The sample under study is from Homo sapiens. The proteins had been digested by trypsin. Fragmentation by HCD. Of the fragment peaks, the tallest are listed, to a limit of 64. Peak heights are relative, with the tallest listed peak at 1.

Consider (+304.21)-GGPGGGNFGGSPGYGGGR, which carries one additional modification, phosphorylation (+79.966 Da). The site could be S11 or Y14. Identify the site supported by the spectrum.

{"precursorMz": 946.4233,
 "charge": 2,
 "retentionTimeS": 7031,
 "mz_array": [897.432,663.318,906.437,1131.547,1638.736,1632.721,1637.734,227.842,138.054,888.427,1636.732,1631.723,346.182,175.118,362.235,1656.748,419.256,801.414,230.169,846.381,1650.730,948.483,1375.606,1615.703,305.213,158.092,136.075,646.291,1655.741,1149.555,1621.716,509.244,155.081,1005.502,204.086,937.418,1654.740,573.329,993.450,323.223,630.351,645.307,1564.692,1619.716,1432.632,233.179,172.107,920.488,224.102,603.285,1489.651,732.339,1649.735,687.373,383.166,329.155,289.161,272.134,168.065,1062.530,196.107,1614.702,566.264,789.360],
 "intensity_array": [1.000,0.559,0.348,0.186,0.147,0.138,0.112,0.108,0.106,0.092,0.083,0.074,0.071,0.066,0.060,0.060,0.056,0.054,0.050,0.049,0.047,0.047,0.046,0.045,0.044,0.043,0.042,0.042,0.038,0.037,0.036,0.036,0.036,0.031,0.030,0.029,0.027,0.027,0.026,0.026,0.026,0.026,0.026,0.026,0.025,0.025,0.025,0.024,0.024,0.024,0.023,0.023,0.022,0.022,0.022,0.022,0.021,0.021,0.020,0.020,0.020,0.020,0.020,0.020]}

Agreement with y5 at 509.244, y6 at 566.264 and y7 at 663.318 is found for S11 but not for Y14. S11 carries the modification: (+304.21)-GGPGGGNFGGS(+79.97)PGYGGGR.

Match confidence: 0.99
Fragment annotation:
136.075  Y immonium
155.081  GP internal
158.092  y1-NH3
175.118  y1
272.134  y3-NH3
289.161  y3
305.213  intact tag
329.155  y4-NH3
346.182  y4
362.235  b1
383.166  PGGGN internal
419.256  b2
509.244  y5
566.264  y6
573.329  b4
630.351  b5
646.291  y7-NH3
663.318  y7
687.373  b6
732.339  y8-H3PO4
789.360  y9-H3PO4
801.414  b7
846.381  y10-H3PO4
897.432  precursor-H3PO4^2
920.488  a8
937.418  precursor-H2O^2
948.483  b8
993.450  y11-H3PO4
1005.502  b9
1062.530  b10
1131.547  b11-H3PO4
1375.606  y16-H3PO4
1432.632  y17-H3PO4